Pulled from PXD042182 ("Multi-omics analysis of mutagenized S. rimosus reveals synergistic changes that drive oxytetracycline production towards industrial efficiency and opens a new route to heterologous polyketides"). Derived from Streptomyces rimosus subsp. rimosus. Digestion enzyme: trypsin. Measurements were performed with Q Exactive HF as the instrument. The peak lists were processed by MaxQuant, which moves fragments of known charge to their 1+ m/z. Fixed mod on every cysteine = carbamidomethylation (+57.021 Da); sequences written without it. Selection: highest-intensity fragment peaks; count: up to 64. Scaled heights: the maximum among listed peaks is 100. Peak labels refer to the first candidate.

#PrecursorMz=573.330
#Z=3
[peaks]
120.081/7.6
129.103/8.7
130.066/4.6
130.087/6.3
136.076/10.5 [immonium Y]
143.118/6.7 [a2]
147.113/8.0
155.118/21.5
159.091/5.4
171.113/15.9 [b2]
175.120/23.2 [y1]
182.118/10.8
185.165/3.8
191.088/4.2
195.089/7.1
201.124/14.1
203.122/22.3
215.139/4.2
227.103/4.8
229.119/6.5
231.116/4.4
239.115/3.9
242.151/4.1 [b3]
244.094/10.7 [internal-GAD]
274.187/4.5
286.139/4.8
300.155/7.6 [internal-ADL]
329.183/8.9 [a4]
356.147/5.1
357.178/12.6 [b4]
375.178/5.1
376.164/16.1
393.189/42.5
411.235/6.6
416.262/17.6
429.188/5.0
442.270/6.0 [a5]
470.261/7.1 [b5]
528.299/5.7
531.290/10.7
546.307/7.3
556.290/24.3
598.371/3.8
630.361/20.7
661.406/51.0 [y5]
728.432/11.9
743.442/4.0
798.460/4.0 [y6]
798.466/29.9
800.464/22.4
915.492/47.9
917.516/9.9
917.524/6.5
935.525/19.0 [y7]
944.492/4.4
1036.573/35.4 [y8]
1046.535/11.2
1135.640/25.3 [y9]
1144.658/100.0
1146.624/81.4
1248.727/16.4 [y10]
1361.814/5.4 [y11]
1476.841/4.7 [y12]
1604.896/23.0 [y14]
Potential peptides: {"IGADLLVTHHPLYLR": "99%"}
Formula: C80H128N22O20
Calculated monoisotopic mass: 1716.9675 Da
Explained intensity: 31%
Cleavages seen: 11 of 14
Protein: GTP cyclohydrolase 1 type 2 homolog (SRIMR7_28880, A0ABY3Z816)
Organism: Streptomyces rimosus
Observed mass: 1716.968 Da
Order taken from the database: P11-L14